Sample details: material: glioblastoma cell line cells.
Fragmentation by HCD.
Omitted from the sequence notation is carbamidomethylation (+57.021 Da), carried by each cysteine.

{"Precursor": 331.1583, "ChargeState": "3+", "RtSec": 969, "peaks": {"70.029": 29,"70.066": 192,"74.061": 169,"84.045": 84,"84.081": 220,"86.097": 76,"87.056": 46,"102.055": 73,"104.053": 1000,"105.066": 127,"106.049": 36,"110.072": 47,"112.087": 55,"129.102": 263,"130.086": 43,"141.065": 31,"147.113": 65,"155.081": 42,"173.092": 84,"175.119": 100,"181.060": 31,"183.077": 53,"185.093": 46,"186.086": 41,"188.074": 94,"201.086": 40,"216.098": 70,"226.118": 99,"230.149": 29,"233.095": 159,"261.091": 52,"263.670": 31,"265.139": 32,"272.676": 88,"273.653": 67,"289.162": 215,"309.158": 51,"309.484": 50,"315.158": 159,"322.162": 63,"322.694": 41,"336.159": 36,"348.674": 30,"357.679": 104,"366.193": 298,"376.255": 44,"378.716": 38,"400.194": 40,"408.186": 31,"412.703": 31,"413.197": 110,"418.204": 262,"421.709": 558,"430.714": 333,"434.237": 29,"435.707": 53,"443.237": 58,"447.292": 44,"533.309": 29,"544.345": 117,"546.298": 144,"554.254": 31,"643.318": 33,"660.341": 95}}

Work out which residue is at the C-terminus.
Arginine (R)

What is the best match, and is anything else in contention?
{"MEANKENR": "99%"}

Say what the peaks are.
[(84.045, "E-H2O immonium"), (84.081, "K-NH3 immonium"), (87.056, "N immonium"), (102.055, "E immonium"), (104.053, "M immonium"), (112.087, "R-NH3 immonium"), (173.092, "internal EA-CO"), (175.119, "y1"), (183.077, "internal EA-H2O"), (186.086, "internal AN"), (201.086, "internal EA"), (233.095, "a2"), (261.091, "b2"), (265.139, "y4-NH3^2+"), (273.653, "y4^2+"), (289.162, "y2"), (322.162, "y5-NH3^2+"), (357.679, "y6-NH3^2+"), (366.193, "y6^2+"), (400.194, "y3-H2O"), (418.204, "y3"), (421.709, "y7-H2O^2+"), (430.714, "y7^2+"), (546.298, "y4"), (643.318, "y5-NH3"), (660.341, "y5")]

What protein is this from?
Stathmin (STMN1, P16949), residues 105 to 112.